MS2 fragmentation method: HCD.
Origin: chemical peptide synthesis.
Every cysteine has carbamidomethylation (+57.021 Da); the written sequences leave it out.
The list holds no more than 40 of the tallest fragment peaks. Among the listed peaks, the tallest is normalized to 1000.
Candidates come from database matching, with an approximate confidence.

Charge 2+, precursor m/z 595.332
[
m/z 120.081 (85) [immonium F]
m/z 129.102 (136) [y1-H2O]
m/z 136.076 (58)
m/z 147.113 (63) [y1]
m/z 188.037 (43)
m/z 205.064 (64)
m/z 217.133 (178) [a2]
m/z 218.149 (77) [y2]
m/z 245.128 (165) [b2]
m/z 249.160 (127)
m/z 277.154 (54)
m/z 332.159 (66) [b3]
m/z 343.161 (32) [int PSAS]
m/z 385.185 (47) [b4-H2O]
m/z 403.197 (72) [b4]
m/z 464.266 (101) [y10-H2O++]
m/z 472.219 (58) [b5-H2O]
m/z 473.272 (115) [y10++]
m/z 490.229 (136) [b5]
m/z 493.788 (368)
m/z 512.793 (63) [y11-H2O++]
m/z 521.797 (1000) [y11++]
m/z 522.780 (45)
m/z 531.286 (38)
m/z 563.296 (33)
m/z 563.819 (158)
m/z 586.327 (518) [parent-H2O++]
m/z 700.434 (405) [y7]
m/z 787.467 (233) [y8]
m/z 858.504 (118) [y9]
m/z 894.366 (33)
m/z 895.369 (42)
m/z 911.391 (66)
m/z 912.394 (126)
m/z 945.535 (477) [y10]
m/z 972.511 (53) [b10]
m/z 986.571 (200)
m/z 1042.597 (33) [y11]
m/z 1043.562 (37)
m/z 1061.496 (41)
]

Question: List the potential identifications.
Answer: FPSASPGSLKAK (confidence 0.99)

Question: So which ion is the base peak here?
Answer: The identity of the m/z 521.797 peak is y11++: the last 11 residues (PSASPGSLKAK), charge 2+.

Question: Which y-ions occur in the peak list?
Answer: y1, y2, y7, y8, y9, y10 and y11.

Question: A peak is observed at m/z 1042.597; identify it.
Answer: The peak at m/z 1042.597 belongs to y11, i.e. the last 11 residues (PSASPGSLKAK), charge 1+.

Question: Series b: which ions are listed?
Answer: b2, b3, b4, b5 and b10.